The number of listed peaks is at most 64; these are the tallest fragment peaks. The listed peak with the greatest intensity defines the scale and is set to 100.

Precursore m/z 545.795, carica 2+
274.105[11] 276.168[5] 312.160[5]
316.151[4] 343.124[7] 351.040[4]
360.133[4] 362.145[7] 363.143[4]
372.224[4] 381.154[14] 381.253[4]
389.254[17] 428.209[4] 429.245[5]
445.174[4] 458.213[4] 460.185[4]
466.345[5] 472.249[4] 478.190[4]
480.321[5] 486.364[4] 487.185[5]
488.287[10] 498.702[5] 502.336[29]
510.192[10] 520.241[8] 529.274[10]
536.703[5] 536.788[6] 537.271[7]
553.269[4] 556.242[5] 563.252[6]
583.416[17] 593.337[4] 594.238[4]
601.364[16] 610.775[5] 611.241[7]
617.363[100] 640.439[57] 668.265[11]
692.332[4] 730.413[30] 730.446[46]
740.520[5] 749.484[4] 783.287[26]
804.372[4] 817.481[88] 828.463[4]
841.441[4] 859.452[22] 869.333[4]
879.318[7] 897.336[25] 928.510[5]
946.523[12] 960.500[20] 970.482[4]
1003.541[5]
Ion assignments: 274.11 -> b3, 276.17 -> y2, 316.15 -> internal SID, 343.12 -> b4-H2O, 372.22 -> y3-NH3, 389.25 -> y3, 502.34 -> y4, 536.79 -> p-H2O²⁺, 617.36 -> y5, 730.45 -> y6, 817.48 -> y7, 928.51 -> y8-H2O, 946.52 -> y8, 1003.54 -> y9
Interpretation: SGESIDIITR
Reliability: high, 99%
Other contenders: nothing close
PTMs: none | Molecular formula: C45H79N13O18 | Intensity explained: 43% | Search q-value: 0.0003 | Measured neutral mass: 1089.575 Da

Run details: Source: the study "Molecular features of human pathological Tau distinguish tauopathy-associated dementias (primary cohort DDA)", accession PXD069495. The sample analysed here came from Homo sapiens. Conditions of this sample: material: cerebral cortex; clinical group: Alzheimer disease; extract: sarkosyl-insoluble fraction. Peptides were generated by digestion with trypsin. Mass spectrometer used: timsTOF Pro.